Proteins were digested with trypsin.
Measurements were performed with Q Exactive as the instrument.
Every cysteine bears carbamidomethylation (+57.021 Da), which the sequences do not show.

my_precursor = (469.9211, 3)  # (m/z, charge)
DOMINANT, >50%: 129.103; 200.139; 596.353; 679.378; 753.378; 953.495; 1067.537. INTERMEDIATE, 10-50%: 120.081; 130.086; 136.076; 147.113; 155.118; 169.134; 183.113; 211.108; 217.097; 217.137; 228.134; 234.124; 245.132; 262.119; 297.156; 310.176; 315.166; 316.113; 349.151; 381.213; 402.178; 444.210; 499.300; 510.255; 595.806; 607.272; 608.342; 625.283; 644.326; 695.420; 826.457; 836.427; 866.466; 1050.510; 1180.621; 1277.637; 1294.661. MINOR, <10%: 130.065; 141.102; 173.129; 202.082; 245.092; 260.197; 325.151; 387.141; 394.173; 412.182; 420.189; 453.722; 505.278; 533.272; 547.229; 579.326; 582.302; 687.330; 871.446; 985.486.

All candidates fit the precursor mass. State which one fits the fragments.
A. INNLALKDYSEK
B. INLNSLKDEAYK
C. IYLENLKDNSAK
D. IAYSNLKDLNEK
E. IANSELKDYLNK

(B)
Series b and y, matched ions: 5 for A, 12 for B, 3 for C, 2 for D and 3 for E.

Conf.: very strong
What each peak is:
y1-H2O	129.103
y1-NH3	130.086
imm Y	136.076
y1	147.113
a2	200.139
int(NS)	202.082
b2-NH3	211.108
b2	228.134
int(LNS-H2O)	297.156
y2	310.176
int(LNS)	315.166
int(DEA)	316.113
y3	381.213
int(KDEA)	444.210
y4	510.255
y10-NH3^2	582.302
y5-H2O	607.272
y5	625.283
y6	753.378
y7	866.466
y8	953.495
y9-NH3	1050.510
y9	1067.537
y10	1180.621
y11-NH3	1277.637
y11	1294.661
Looks chimeric with: IMVPPNIR, 2+, precursor 470.28. Ions: b2 245.132, y4 499.300, y5 596.353, y6 695.420, y7 826.457